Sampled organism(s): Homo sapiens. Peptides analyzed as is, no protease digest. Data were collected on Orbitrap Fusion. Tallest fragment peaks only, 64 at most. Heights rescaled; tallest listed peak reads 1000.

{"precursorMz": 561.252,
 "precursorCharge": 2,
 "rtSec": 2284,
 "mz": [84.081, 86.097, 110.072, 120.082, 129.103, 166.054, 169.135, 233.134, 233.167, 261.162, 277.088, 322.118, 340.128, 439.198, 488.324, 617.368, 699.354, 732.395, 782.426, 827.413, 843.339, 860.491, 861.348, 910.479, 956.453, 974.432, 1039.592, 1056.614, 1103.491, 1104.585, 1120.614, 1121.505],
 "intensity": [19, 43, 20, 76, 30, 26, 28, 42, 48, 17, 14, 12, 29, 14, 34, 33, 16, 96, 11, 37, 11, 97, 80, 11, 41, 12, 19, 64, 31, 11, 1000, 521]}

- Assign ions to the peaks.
  166.05,y1
861.35,y7
974.43,y8
261.16,b2
699.35,b6
827.41,b7
956.45,b8
277.09,y2-H2O
843.34,y7-H2O
233.17,a2
1121.51,precursor
86.10,L/I immonium
110.07,H immonium
120.08,F immonium

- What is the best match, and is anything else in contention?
  FLSDHVQEM[Oxidation]
Confidence in the match: 99%
Could also be: none close
Looks chimeric with: M[Oxidation]LKDEVRTL/2 at m/z 560.81, with y4 488.32, y5 617.37, y6 732.40, y7 860.49